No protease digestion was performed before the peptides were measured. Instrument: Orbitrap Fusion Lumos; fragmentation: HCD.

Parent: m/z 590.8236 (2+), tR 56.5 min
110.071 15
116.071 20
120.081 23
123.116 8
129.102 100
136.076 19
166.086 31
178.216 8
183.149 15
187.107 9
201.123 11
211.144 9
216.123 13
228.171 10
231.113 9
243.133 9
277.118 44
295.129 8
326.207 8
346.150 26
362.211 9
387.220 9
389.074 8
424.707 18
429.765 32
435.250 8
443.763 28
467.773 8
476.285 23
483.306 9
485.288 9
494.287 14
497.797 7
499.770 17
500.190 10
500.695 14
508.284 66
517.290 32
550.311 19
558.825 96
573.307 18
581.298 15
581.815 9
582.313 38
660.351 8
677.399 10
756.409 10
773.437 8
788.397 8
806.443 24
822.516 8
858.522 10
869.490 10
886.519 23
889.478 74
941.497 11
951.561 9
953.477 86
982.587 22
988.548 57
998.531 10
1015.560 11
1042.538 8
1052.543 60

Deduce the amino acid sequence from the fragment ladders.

The precursor m/z of 590.8236 at charge 2+ translates to a neutral mass of 1179.633 Da.

y-ion ladder, read starting at the C-terminus, from H2O plus a proton (19.018):
y1 166.086: +147.068 = F
y2 295.129: +129.043 = E
y ion 677.399: +382.270 = an unresolved gap
y ion 806.443: +129.044 = E
y ion 953.477: +147.034 = M(+15.99)
y ion 1052.543: +99.066 = V
Step from the last y ion to MH+: 128.10 = K

b ladder, read from the N-terminal end, beginning with a proton (1.007):
b2 228.171: +227.164 = tentatively K + V, order unknown
b ion 660.351: +432.180 = an unresolved gap
b ion 773.437: +113.086 = L/I
b ion 886.519: +113.082 = L/I
b ion 1015.560: +129.041 = E
Final b -> MH+ less water: 147.07 = F

Joining the ladders at b 660.351 and y 677.399: 156.10 = R

KVM[Oxidation]ERLIEF, calculated mass 1179.632 Da, is the peptide that was matched. The mass differences alone cannot distinguish L from I.

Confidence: 99%
Interpreted peaks: immonium F = 120.081 | y1 = 166.086 | b2-NH3 = 211.144 | b2 = 228.171 | internal IE = 243.133 | y2-H2O = 277.118 | y2 = 295.129 | b6++ = 387.220 | b7-NH3++ = 435.250 | b7++ = 443.763 | b8-NH3++ = 499.770 | b8++ = 508.284 | precursor-CH4SO++ = 558.825 | precursor-H2O++ = 581.815 | precursor-NH3++ = 582.313 | b5 = 660.351 | y5 = 677.399 | b6-NH3 = 756.409 | b6 = 773.437 | y6 = 806.443 | b7-CH4SO = 822.516 | a7 = 858.522 | b7-NH3 = 869.490 | b7 = 886.519 | y7-CH4SO = 889.478 | b8-CH4SO = 951.561 | y7 = 953.477 | y8-CH4SO = 988.548 | b8-NH3 = 998.531 | b8 = 1015.560 | y8 = 1052.543